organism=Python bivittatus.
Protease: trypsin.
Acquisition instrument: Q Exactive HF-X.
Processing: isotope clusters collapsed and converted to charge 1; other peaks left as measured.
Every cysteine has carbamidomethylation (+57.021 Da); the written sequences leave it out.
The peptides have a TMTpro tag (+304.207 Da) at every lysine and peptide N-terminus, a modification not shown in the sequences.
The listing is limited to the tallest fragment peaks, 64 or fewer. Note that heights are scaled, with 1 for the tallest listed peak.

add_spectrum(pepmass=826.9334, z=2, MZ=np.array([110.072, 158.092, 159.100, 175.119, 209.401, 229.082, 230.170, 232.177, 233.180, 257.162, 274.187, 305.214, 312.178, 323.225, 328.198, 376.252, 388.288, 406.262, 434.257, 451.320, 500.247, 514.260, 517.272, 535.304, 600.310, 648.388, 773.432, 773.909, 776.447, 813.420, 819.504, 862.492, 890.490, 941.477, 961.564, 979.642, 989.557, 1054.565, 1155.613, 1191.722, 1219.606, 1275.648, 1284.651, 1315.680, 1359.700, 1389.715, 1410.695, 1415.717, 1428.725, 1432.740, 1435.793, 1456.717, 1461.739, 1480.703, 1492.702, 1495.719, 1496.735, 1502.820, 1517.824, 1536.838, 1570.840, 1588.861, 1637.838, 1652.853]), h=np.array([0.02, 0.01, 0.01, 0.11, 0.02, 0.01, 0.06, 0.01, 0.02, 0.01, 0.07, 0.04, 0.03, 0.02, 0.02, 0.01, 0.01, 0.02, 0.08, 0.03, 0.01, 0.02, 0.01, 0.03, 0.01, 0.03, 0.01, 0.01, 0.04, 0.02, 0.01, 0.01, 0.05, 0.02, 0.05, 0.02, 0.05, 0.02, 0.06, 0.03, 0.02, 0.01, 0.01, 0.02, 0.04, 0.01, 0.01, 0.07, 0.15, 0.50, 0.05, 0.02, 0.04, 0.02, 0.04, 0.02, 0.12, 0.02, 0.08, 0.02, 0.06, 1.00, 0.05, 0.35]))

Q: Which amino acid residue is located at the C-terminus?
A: Arginine, i.e. R.

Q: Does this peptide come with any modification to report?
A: Yes. To report: oxidation on M7.

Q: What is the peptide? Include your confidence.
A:
* ETLQNVM[Oxidation]NEVR (secure)

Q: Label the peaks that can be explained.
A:
m/z 158.092: y1-NH3
m/z 175.119: y1
m/z 257.162: y2-NH3
m/z 274.187: y2
m/z 305.214: cleaved tag
m/z 406.262: a1
m/z 434.257: b1
m/z 500.247: y4-NH3
m/z 517.272: y4
m/z 535.304: b2
m/z 600.310: y5-CH4SO
m/z 648.388: b3
m/z 776.447: b4
m/z 813.420: y7-CH4SO
m/z 862.492: a5
m/z 890.490: b5
m/z 941.477: y8-CH4SO
m/z 961.564: a6
m/z 989.557: b6
m/z 1054.565: y9-CH4SO
m/z 1155.613: y10-CH4SO
m/z 1219.606: y10
m/z 1315.680: b9-CH4SO
m/z 1652.853: prec

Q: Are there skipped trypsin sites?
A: There are none.